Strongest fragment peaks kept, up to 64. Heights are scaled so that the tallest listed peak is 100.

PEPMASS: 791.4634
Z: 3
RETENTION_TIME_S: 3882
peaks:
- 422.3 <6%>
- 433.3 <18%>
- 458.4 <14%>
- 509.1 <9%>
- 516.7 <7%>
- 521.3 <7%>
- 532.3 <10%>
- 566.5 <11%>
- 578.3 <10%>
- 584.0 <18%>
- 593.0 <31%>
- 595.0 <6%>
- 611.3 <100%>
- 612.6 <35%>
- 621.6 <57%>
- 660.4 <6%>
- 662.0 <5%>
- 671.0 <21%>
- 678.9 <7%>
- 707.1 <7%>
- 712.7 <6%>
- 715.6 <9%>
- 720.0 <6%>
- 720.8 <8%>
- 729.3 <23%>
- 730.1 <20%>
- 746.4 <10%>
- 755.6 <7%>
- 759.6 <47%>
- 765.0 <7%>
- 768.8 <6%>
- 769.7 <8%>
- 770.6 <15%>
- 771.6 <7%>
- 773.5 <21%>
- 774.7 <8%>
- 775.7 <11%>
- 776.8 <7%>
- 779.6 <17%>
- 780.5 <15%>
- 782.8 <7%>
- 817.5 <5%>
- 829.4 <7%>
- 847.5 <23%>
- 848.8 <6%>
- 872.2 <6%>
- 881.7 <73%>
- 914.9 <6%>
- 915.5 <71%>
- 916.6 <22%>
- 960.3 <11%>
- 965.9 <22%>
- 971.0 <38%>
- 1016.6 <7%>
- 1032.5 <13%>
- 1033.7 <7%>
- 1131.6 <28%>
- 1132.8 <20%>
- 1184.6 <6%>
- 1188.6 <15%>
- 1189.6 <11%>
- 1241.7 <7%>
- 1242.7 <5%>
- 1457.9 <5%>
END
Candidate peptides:
- [TMT6plex]-GAGPVPPGK[Acetyl]VGPATPSAQVGK[TMT6plex]: 99%
Modified residues: a TMT 6/10/11-plex tag on the N-terminus, acetylation on K9 and a TMT 6/10/11-plex tag on K21
Calculated monoisotopic mass: 2371.3629 Da
Precursor error: +2.3 ppm
Matched intensity: 62%
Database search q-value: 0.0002
Protein: Treacle protein (TCOF1, Q13428)
Protein's organism: Homo sapiens
Measured neutral mass: 2371.368 Da
Stretches of unproven order: G1-V5, P6-K9, P12-A13, P15-A17, G20-K21
Ion assignments: y2 433.3, y3 532.3, y4 660.4, y7 915.5, y7(2+) 458.4, y8 1016.6, y10 1184.6, y10(2+) 593.0, y11 1241.7, y11(2+) 621.6, y12(2+) 671.0, y16(2+) 881.7, b5 611.3, b9 1032.5, b9(2+) 516.7, b10 1131.6, b10(2+) 566.5, b11 1188.6, b11(2+) 595.0, b13(2+) 678.9, b14 1457.9, b14(2+) 729.3, b19(2+) 971.0, y10-H2O(2+) 584.0, y12-H2O(2+) 662.0, y7+i 916.6, b9+i 1033.7, b10+i 1132.8, b11+i 1189.6, y11+i 1242.7

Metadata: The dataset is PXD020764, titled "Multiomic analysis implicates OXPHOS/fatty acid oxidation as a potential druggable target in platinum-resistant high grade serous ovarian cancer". The sample under study is from Homo sapiens. Sample details: material: cells; health: high grade serous ovarian cancer; extract: acetyl-lysine peptide enrichment (acetylome); multiplexed conditions: cell line pairs (platinum-sensitive and resistant), carboplatin 8 h, 24 h or vehicle, plus bridge channel. The digestion used trypsin. Measured on Orbitrap Fusion (CID). The fragment scans are low resolution (about ±0.5 m/z).